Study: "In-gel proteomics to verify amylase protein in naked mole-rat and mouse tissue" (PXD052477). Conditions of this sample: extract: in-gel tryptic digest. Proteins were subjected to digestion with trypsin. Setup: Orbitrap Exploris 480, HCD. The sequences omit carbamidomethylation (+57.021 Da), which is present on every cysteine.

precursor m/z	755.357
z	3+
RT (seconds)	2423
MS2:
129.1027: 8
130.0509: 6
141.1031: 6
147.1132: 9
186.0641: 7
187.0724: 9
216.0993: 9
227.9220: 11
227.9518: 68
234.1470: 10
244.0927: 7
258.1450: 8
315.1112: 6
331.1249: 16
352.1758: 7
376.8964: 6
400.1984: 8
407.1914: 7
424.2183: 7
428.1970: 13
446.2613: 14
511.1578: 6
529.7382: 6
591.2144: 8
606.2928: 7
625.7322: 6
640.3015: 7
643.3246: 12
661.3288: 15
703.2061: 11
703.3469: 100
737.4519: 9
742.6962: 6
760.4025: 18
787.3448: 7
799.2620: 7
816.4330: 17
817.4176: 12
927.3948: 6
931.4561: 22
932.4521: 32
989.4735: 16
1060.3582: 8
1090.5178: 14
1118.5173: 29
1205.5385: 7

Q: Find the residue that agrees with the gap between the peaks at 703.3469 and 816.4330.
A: Difference 113.0861, in line with leucine or isoleucine (L/I) (residue mass 113.0841).

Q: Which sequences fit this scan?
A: EVRFEVGDGESQDLPCGLEK
Certainty: very high, 99%

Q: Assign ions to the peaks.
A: 129.1027 is y1-H2O, 147.1132 is y1, 187.0724 is int. GE, 216.0993 is int. SQ, 244.0927 is int. QD, 258.1450 is y2-H2O, 315.1112 is int. PCG, 331.1249 is int. SQD, 352.1758 is y6++, 400.1984 is y7-NH3++, 428.1970 is int. LPCG, 446.2613 is y4, 606.2928 is y5, 643.3246 is b5-H2O, 661.3288 is b5, 703.3469 is y6, 760.4025 is b6, 816.4330 is y7, 817.4176 is b7, 931.4561 is y8, 932.4521 is b8, 989.4735 is b9, 1090.5178 is a10, 1118.5173 is b10, 1205.5385 is b11

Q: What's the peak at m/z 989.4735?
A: The identity of the m/z 989.4735 peak is b9: the first 9 residues (EVRFEVGDG), charge 1+.

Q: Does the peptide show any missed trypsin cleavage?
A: Yes, 1: after R3.